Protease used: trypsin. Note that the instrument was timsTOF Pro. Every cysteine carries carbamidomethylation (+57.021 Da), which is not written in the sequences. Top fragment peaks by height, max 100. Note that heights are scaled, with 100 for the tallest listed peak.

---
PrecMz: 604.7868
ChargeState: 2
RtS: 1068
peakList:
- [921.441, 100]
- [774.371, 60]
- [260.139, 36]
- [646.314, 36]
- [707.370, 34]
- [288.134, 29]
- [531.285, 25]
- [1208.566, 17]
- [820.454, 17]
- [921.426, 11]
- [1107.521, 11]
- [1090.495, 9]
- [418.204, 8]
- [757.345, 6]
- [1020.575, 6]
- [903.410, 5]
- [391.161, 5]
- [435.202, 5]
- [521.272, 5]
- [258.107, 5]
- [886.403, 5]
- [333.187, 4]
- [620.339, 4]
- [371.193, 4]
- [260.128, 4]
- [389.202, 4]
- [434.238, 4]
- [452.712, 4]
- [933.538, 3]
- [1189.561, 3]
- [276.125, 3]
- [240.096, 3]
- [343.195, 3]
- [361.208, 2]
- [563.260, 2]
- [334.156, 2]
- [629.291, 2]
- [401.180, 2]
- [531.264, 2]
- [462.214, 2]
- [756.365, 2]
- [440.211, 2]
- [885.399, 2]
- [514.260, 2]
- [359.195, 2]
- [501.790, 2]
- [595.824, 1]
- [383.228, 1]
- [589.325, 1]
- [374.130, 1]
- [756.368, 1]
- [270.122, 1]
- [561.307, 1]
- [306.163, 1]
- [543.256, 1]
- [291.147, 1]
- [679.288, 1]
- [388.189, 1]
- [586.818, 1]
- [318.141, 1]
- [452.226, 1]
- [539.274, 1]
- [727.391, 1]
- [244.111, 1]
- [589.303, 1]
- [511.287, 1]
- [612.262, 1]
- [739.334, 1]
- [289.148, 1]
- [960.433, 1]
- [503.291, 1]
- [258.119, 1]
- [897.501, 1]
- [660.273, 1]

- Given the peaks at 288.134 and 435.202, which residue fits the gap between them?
  A gap of 147.068 fits phenylalanine (F), residue mass 147.068.

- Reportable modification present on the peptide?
  Nope.

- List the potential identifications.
  * TWFQDLQDR: 99%

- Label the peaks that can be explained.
  921.441 [y7]; 774.371 [y6]; 260.139 [a2]; 646.314 [y5]; 288.134 [b2]; 531.285 [y4]; 1208.566 [parent]; 1107.521 [y8]; 1090.495 [y8-NH3]; 418.204 [y3]; 757.345 [y6-NH3]; 391.161 [internal FQD]; 435.202 [b3]; 452.712 [y7-NH3^2+]; 563.260 [b4]; 334.156 [internal WF]; 629.291 [y5-NH3]; 401.180 [y3-NH3]; 462.214 [internal WFQ]; 756.365 [y6-H2O]; 514.260 [y4-NH3]; 270.122 [b2-H2O]; 660.273 [b5-H2O]
Likely interfering peptide: STSLISVSTWK, 2+, precursor 604.83. Ions: 389.202 [b4]; 434.238 [y3]; 521.272 [y4]; 620.339 [y5]; 707.370 [y6]; 820.454 [y7]; 933.538 [y8]; 1020.575 [y9]